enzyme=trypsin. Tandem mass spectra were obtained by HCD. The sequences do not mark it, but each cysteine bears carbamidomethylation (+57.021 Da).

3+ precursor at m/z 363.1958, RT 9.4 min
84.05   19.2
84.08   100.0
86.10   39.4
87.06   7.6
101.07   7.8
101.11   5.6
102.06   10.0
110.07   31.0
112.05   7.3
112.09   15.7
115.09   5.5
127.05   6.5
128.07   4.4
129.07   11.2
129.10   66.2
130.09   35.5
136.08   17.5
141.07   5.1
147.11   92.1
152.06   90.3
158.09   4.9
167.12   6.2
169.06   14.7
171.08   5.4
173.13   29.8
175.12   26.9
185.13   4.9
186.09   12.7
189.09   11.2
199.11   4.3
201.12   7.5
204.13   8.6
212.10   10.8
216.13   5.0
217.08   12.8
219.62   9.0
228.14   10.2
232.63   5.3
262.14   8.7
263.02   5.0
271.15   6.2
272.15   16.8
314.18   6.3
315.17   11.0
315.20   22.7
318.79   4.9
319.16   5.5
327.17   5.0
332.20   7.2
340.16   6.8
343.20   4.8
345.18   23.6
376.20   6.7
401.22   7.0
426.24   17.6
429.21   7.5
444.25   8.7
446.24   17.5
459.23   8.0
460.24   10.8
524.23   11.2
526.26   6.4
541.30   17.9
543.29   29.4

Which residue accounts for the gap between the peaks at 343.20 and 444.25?
The spacing comes out at 101.05. That corresponds to threonine (T), residue mass 101.05.

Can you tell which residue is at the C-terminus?
Lysine, i.e. K.

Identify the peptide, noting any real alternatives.
KVDTTPNQGK (firm, 99%)

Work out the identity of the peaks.
imm. K-NH3 = 84.08, y1 = 147.11, y1-H2O = 129.10, y1-NH3 = 130.09, y5 = 543.29, a3 = 315.20, imm. Q-NH3 = 84.05, b4-H2O = 426.24, y4 = 446.24, y5^2 = 272.15, y3-NH3 = 315.17, b4 = 444.25, y2 = 204.13, imm. Q = 101.07, imm. N = 87.06, y4-NH3 = 429.21, y3 = 332.20, int(PNQ) = 340.16, y5-NH3 = 526.26, y3-H2O = 314.18, a1 = 101.11, b3 = 343.20